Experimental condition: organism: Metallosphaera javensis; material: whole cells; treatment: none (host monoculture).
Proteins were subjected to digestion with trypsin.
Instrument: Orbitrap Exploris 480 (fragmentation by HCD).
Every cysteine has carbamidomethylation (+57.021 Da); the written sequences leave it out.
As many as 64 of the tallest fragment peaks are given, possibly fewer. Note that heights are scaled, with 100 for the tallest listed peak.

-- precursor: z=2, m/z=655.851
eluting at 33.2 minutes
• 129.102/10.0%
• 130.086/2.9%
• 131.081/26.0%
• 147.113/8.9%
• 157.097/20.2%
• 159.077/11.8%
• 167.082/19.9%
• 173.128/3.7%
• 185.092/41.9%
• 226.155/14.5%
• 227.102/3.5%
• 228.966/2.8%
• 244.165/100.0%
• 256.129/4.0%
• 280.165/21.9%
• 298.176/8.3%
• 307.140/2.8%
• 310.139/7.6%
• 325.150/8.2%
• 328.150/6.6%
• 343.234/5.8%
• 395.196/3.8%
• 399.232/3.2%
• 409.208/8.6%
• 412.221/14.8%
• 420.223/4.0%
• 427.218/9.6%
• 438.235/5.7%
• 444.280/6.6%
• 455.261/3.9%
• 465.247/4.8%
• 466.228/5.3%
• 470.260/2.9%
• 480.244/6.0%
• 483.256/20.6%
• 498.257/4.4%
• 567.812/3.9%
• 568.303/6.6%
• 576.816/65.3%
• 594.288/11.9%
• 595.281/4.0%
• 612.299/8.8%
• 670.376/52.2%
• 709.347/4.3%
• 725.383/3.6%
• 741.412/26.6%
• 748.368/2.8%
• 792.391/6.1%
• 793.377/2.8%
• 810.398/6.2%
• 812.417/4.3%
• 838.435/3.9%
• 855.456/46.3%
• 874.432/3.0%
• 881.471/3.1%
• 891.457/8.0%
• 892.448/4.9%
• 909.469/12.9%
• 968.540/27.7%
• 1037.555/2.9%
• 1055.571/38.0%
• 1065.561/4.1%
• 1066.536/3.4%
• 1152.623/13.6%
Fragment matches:
y1-H2O	129.102
y1-NH3	130.086
a2	131.081
y1	147.113
int(PS-CO)	157.097
b2	159.077
int(PS-H2O)	167.082
int(PS)	185.092
y2-H2O	226.155
int(PE)	227.102
y2	244.165
b3	256.129
int(PSL-H2O)	280.165
int(PSL)	298.176
int(PET-H2O)	310.139
b4-H2O	325.150
int(PET)	328.150
y3	343.234
int(PSLN)	412.221
int(PETV)	427.218
b5-H2O	438.235
y4	444.280
int(PSLNA)	483.256
y11-H2O(2+)	567.812
y11-NH3(2+)	568.303
y11(2+)	576.816
y6	670.376
y7	741.412
y8-NH3	838.435
y8	855.456
y9	968.540
y10-H2O	1037.555
y10	1055.571
y11	1152.623
Leading candidate: SAPSLNAPETVPK (high)
Modified residues: none | Molecular formula: C57H95N15O20 | Calculated monoisotopic mass: 1309.6878 Da | Share of listed intensity explained: 82% | Cleavages seen: 10 of 12 | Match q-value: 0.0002 | Order taken from the database: S1-A2, P8-E9